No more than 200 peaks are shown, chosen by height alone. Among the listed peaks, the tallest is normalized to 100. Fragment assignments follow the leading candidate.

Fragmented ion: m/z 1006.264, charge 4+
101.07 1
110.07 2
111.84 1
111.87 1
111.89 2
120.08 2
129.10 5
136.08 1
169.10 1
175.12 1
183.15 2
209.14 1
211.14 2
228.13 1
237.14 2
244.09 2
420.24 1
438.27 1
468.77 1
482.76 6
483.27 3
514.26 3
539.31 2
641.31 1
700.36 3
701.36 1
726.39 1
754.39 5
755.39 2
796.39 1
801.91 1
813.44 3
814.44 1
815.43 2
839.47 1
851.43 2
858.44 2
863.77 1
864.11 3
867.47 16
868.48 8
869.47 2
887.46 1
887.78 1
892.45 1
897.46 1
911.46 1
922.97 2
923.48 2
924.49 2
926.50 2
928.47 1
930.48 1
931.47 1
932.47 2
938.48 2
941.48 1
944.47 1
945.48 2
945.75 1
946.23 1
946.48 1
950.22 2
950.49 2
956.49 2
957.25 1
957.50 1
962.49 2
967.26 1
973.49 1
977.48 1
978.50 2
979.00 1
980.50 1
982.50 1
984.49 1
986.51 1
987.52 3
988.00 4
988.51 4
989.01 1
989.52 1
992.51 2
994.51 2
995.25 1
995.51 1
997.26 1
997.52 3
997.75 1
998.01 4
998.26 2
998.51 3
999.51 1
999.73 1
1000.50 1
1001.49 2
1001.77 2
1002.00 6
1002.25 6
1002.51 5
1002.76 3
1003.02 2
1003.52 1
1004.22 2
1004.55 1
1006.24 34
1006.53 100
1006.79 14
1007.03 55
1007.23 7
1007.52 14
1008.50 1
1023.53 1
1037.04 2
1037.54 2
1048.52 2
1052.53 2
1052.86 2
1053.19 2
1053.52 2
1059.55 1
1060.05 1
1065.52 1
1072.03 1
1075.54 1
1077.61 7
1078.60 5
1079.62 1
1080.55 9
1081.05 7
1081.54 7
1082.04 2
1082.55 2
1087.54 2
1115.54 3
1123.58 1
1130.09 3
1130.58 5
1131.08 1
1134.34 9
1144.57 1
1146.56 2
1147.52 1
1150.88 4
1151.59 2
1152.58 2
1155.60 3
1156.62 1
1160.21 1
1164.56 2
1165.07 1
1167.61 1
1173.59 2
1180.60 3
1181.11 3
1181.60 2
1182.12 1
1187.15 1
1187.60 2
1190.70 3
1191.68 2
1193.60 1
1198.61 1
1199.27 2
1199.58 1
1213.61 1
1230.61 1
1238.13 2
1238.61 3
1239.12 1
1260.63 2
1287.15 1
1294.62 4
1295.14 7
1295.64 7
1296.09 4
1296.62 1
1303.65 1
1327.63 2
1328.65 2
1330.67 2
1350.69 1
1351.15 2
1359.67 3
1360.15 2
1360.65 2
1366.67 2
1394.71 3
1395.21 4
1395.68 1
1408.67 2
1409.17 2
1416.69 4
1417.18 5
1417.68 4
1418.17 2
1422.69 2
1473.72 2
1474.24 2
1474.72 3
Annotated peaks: 175.12 [y1], 514.26 [y4], 700.36 [y6], 813.44 [y7], 1155.60 [y10], 1327.63 [y12], 1474.72 [y13], 801.91 [y14++], 858.44 [y15++], 922.97 [y16++], 1037.04 [y18++], 1080.55 [y19++], 1130.09 [y20++], 1180.60 [y21++], 1238.13 [y22++], 1295.14 [y23++], 863.77 [y23+++], 1359.67 [y24++], 1416.69 [y25++], 982.50 [y26+++], 1052.53 [y28+++], 1303.65 [y35+++], 641.31 [b6], 754.39 [b7], 867.47 [b8], 482.76 [b9++], 1077.61 [b10], 539.31 [b10++], 1190.70 [b11], 956.49 [b26+++], 994.51 [b27+++], 1023.53 [y9-H2O], 978.50 [y17-H2O++], 1072.03 [y19-NH3++], 1351.15 [y24-NH3++], 726.39 [a7], 1001.77 [precursor-H2O++++], 1002.00 [precursor-NH3++++], 183.15 [int IP-CO], 209.14 [int VH-CO], 211.14 [int IP], 228.13 [int IN], 237.14 [int VH], 244.09 [int NE], 438.27 [int PIIN], 110.07 [imm. H], 120.08 [imm. F], 483.27 [b9++ isotope], 701.36 [y6 isotope], 755.39 [b7 isotope], 814.44 [y7 isotope], 864.11 [y23+++ isotope], 868.48 [b8 isotope], 869.47 [b8 2nd isotope], 923.48 [y16++ isotope], 979.00 [y17-H2O++ isotope], 1002.25 [precursor-NH3++++ isotope], 1002.51 [precursor-NH3++++ 2nd isotope], 1002.76 [precursor-NH3++++ 3rd isotope], 1037.54 [y18++ isotope], 1052.86 [y28+++ isotope], 1053.19 [y28+++ 2nd isotope], 1053.52 [y28+++ 3rd isotope], 1081.05 [y19++ isotope], 1181.11 [y21++ isotope], 1181.60 [y21++ 2nd isotope], 1295.64 [y23++ isotope]
Top candidate: LFEHGGIIPIINENDTVSVEELKFGDNDILSVHMAR
Conf.: 0.99
Alternative assignments: none found
Modifications: none; Molecular formula: C178H281N47O57S; Explained intensity: 30%; Order not fixed by the main ion series: F2-G6, V19-E20, G25-D26, D28-I29, S31-V32, H33-A35

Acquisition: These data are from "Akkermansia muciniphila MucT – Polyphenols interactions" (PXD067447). The sample comes from Akkermansia muciniphila ATCC BAA-835. Recorded for this sample: strain: MucT (ATCC BAA-835); material: cells; medium: basal medium; treatment: vehicle control; time: 12 h. The peptides result from digestion with trypsin. Acquired on Orbitrap Exploris 480 with HCD.